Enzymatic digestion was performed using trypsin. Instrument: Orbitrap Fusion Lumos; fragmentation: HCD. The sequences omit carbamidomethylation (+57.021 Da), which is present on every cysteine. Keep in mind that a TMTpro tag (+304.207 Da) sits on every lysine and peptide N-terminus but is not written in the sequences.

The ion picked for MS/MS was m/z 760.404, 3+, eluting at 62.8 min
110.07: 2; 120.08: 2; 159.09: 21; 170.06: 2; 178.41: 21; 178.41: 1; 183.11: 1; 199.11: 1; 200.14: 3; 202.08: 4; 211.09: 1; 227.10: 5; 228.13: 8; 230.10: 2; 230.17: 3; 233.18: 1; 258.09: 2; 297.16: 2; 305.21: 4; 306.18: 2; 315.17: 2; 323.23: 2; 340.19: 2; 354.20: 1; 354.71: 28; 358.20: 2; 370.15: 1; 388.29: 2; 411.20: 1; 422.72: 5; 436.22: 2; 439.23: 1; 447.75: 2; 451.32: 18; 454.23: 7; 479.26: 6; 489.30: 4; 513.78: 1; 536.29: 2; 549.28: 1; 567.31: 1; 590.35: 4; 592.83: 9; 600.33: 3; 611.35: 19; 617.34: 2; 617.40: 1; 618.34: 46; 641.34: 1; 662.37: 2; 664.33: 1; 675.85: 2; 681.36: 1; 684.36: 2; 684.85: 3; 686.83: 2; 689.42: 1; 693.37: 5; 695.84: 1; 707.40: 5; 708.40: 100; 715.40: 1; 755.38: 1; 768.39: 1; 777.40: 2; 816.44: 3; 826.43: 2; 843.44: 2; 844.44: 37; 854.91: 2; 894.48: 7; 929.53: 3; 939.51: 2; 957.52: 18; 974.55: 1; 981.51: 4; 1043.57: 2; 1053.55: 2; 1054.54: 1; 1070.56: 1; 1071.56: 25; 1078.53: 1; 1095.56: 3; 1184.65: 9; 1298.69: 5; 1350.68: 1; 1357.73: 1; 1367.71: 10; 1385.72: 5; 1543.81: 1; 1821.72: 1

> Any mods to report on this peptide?
No, none to report.

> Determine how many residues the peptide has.
It contains 14 residues.

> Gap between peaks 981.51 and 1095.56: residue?
The residue mass of asparagine (N) is 114.04, which matches the gap of 114.05.

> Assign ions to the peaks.
  159.09 immonium W
  199.11 int(EP-CO)
  200.14 int(LN-CO)
  202.08 int(NS)
  227.10 int(EP)
  228.13 int(LN)
  230.10 int(PC-CO)
  258.09 int(PC)
  297.16 int(LNS-H2O)
  305.21 intact tag
  306.18 y2^2+
  315.17 int(LNS)
  340.19 int(PEL)
  354.71 y3^2+
  439.23 y4-NH3^2+
  447.75 y4^2+
  451.32 y1
  454.23 int(PELN)
  489.30 b2
  567.31 int(PELNL)
  590.35 a3
  600.33 b3-H2O
  611.35 y2
  618.34 b3
  681.36 int(PELNLN)
  708.40 y3
  715.40 b4
  816.44 a5
  826.43 b5-H2O
  844.44 b5
  894.48 y4
  929.53 a6
  939.51 b6-H2O
  957.52 b6
  981.51 y5
  1043.57 a7
  1053.55 b7-H2O
  1054.54 b7-NH3
  1071.56 b7
  1078.53 y6-NH3
  1095.56 y6
  1184.65 b8
  1298.69 b9
  1357.73 a10
  1367.71 b10-H2O
  1385.72 b10

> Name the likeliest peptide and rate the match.
PSEPELNLNSWPCK [99%]

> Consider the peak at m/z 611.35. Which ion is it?
That peak, m/z 611.35, is y2: the last 2 residues (CK), charge 1+.

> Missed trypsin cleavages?
No, none.

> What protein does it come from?
Phosphatase and actin regulator 4 (PHACTR4, Q8IZ21), residues 556 to 569.

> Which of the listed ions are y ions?
y1, y2, y3, y4, y5 and y6.